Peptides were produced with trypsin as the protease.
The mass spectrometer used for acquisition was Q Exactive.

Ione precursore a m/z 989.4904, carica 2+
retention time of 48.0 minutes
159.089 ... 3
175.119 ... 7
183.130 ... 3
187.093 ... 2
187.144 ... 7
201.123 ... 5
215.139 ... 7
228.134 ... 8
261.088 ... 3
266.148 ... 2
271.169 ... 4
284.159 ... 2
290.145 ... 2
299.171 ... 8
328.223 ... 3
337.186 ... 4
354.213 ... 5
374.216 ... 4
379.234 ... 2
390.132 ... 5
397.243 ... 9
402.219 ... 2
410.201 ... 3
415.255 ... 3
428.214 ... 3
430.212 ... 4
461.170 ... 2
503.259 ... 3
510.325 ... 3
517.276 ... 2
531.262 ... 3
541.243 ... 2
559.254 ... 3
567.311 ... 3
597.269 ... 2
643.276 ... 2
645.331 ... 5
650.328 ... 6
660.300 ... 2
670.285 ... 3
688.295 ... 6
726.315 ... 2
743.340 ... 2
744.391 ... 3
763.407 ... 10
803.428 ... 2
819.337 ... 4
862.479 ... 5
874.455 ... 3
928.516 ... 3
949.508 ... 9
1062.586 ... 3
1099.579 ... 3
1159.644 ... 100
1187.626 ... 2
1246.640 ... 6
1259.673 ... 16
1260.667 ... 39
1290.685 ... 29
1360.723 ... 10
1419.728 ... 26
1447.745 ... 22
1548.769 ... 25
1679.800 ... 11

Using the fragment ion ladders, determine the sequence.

Precursor m/z 989.4904, charge 2+, neutral mass 1976.966 Da.

For the y series, read from the C-terminus and start from water plus a proton (19.018):
y1 175.119: +156.101 = R
y3 374.216: +199.097 = possibly A + Q
y4 503.259: +129.043 = E
y5 650.328: +147.069 = F
y6 763.407: +113.079 = L/I
y7 862.479: +99.072 = V
y8 949.508: +87.029 = S
y9 1062.586: +113.078 = L/I
y10 1159.644: +97.058 = P
y11 1290.685: +131.041 = M
y12 1419.728: +129.043 = E
y13 1548.769: +129.041 = E
y14 1679.800: +131.031 = M
End of the y ladder to MH+: 298.17 = a gap (residues unknown)

b ladder, starting at 1.007 for a proton, read from the N-terminus:
b 228.134: +227.127 = possibly A + R, or L/I + N, or Q + V
b 299.171: +71.037 = A
b 430.212: +131.041 = M
b 559.254: +129.042 = E
b 688.295: +129.041 = E
b 819.337: +131.042 = M

These steps get as far as <227.127>AMEEMPLSVLFE<199.097>R, leaving the gaps open. Any L could be I.

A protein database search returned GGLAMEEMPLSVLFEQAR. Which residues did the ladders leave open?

227.127 = GGL (calculated 227.127)
199.097 = QA (calculated 199.096)
Peptide mass: 1976.970 Da (calculated).

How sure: high, 99%
Interpreted peaks: y10 1159.64 | y11 1290.69 | y12 1419.73 | y13 1548.77 | y14 1679.80 | y6 763.41 | y8 949.51 | int(PLSV) 397.24 | b4 299.17 | b3 228.13 | y1 175.12 | b7 688.30 | y5 650.33 | y7 862.48 | int(LS) 201.12 | int(MEE) 390.13 | b8 819.34 | b5 430.21 | y3 374.22 | int(ME) 261.09 | y4 503.26 | b6 559.25 | b7-H2O 670.29 | a6 531.26 | y9 1062.59 | int(PLSVL) 510.33 | a5 402.22 | b6-H2O 541.24 | a7 660.30 | int(AMEE) 461.17
Another precursor seems to contribute: TILSISTPYAALVGALNDR/2 at m/z 988.04, with b2 215.14 | y2 290.15 | b3 328.22 | b4 415.26 | y6 645.33 | y9 928.52 | y12 1259.67 | y13 1360.72 | y14 1447.75